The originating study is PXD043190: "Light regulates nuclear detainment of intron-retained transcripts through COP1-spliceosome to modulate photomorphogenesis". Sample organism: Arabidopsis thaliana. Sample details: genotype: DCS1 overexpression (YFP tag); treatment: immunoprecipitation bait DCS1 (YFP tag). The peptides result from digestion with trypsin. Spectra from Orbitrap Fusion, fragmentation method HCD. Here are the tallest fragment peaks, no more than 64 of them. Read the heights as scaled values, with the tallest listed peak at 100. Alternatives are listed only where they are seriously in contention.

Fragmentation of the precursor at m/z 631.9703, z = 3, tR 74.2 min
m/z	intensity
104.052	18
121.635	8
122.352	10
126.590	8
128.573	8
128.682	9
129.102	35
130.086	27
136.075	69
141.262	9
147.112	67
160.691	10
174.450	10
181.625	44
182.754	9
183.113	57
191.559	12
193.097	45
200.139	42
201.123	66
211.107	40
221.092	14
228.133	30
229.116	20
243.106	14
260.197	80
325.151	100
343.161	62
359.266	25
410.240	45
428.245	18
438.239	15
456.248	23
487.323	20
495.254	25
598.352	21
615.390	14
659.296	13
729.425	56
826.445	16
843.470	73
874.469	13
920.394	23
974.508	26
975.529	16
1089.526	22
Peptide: EVNIGYEDMNNQQVLK
Assignment confidence: 0.99
Formula: C80H128N22O29S; Monoisotopic mass: 1892.8938 Da; Bonds covered: 12 of 15; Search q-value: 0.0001; Specificity: one end was not made by the enzyme; Residues the ladder does not order: E1-V2, G5-E7
What each peak is: 325.151 b3-H2O, 260.197 y2, 843.470 y7, 136.075 imm. Y, 147.112 y1, 201.123 a2, 343.161 b3, 729.425 y6, 193.097 internal GY-CO, 200.139 internal NI-CO, 211.107 b2-H2O, 129.102 y1-H2O, 228.133 internal NI, 130.086 y1-NH3, 974.508 y8, 495.254 b5-H2O, 359.266 y3, 920.394 b8, 456.248 b4, 1089.526 y9, 598.352 y5-NH3, 487.323 y4, 229.116 b2, 104.052 imm. M, 826.445 y7-NH3, 438.239 b4-H2O, 221.092 internal GY, 615.390 y5, 659.296 b6-NH3